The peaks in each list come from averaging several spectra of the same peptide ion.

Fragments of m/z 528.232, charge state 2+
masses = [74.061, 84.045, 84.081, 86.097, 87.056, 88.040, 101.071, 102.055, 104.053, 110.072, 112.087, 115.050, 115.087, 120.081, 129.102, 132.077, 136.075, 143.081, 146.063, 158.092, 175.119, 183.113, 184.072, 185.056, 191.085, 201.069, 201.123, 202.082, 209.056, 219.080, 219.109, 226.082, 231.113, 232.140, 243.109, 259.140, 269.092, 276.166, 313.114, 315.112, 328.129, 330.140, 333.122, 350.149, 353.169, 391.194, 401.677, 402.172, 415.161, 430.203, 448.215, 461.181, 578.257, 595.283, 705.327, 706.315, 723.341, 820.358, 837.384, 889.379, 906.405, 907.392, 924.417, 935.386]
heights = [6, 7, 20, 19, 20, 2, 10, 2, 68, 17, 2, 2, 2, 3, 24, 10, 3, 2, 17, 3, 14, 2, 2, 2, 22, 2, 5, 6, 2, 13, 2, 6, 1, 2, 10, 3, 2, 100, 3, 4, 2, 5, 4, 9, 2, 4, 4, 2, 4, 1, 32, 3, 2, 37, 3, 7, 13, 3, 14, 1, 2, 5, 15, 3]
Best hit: MSNQFGDTR [99%]
Intensity explained: 73% | Cleavages seen: 8 of 8 | Taxon: Escherichia coli
Fragment matches:
74.061: imm. T
84.045: imm. Q-NH3
87.056: imm. N
88.040: imm. D
101.071: imm. Q
104.053: imm. M
112.087: imm. R-NH3
120.081: imm. F
158.092: y1-NH3
175.119: y1
184.072: internal-SN-H2O
191.085: a2
201.069: b2-H2O
202.082: internal-SN
219.080: b2
243.109: internal-NQ
259.140: y2-NH3
276.166: y2
315.112: b3-H2O
330.140: internal-SNQ
333.122: b3
353.169: y6-H2O++
391.194: y3
430.203: y4-H2O
448.215: y4
461.181: b4
578.257: y5-NH3
595.283: y5
705.327: y6-H2O
706.315: y6-NH3
723.341: y6
820.358: y7-NH3
837.384: y7
906.405: y8-H2O
907.392: y8-NH3
924.417: y8

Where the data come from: Material from Escherichia coli was analysed. Fragmentation mode: HCD.